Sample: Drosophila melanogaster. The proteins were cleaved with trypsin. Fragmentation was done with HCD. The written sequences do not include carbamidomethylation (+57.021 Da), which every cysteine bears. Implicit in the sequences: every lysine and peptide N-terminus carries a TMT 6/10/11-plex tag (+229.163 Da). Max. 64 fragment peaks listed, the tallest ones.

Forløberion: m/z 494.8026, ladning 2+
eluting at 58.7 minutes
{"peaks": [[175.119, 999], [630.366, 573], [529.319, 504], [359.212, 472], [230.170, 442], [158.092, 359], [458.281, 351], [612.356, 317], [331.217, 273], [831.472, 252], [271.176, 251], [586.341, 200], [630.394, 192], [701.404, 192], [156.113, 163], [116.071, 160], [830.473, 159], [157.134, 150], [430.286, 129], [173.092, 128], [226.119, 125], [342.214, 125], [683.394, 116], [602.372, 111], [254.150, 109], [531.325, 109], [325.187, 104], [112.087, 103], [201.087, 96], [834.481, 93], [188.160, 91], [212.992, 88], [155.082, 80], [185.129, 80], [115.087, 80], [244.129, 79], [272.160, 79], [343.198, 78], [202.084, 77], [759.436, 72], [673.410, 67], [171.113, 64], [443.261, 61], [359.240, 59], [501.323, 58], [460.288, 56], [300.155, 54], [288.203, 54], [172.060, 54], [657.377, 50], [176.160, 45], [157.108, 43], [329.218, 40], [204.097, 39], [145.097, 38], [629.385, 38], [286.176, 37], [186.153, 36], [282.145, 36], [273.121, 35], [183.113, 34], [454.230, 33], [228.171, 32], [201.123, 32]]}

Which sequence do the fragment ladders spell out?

The precursor, m/z 494.8026 with charge state 2+, has neutral mass 987.591 Da.

Starting from water plus a proton (19.018), the y series reads from the C-terminus:
y1 175.119: +156.101 = R
y2 288.203: +113.084 = L/I
y3 359.240: +71.037 = A
y4 460.288: +101.048 = T
y5 531.325: +71.037 = A
y6 630.394: +99.069 = V
From the last y ion up to MH+: 358.20 = E with the terminal +229.16

Starting from a proton (1.007), the b series reads from the N-terminus:
b1 359.212: +358.205 = E with the terminal +229.16
b2 458.281: +99.069 = V
b3 529.319: +71.038 = A
b4 630.366: +101.047 = T
b5 701.404: +71.038 = A
What is left from the last b ion to MH+ less water: 269.18 = tentatively L/I + R, order unknown

Answer: the peptide is EVATAIR, with calculated mass 987.592 Da. Caveat: nothing in these steps tells L from I.

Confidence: secure
Explained peaks: {"y1+": 175.119, "b4+": 630.366, "b3+": 529.319, "b1+": 359.212, "intact tag": 230.170, "y1-NH3+": 158.092, "b2+": 458.281, "b4-H2O+": 612.356, "a1+": 331.217, "y2-NH3+": 271.176, "y6+": 630.394, "b5+": 701.404, "int AI-CO": 157.134, "a2+": 430.286, "int AT": 173.092, "int ATA-H2O": 226.119, "y3-NH3+": 342.214, "b5-H2O+": 683.394, "a4+": 602.372, "int VAT-H2O": 254.150, "y5+": 531.325, "imm R-NH3": 112.087, "int AT-H2O": 155.082, "int AI": 185.129, "int ATA": 244.129, "int VAT": 272.160, "int VATA": 343.198, "a5+": 673.410, "int VA": 171.113, "y4-NH3+": 443.261, "y3+": 359.240, "a3+": 501.323, "y4+": 460.288, "y2+": 288.203, "y1-H2O+": 157.108, "int AT-CO": 145.097, "int TAI": 286.176}